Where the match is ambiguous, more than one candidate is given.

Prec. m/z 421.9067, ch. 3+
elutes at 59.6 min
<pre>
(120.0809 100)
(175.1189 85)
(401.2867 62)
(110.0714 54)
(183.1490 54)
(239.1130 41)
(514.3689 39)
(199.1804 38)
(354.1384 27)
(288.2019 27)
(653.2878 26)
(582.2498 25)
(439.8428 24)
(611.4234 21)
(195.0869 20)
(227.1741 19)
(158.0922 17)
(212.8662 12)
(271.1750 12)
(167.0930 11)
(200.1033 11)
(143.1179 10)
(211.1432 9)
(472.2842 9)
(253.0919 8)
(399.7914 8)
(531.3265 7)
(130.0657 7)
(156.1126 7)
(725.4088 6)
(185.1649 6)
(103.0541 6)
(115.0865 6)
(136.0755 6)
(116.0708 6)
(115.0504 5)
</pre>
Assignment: THDLDAPILIR [0.99]
Modifications: none; Explained intensity: 68%; Cleavages seen: 8 of 10
Peak assignments:
175.12 → y1
401.29 → y3
110.07 → H immonium
183.15 → internal PI-CO
239.11 → b2
514.37 → y4
199.18 → internal IL-CO
354.14 → b3
288.20 → y2
653.29 → b6
582.25 → b5
611.42 → y5
227.17 → internal IL
158.09 → y1-NH3
271.18 → y2-NH3
211.14 → internal PI
253.09 → internal HD

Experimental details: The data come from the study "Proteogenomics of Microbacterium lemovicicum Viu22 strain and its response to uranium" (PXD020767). In terms of species, the sample is from Microbacterium sp. LEw-1055. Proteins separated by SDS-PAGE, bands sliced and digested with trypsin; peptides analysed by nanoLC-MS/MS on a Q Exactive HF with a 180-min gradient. Sample conditions: strain: Viu22. Proteolysis was carried out with trypsin. What were the spectra measured on? Q Exactive HF.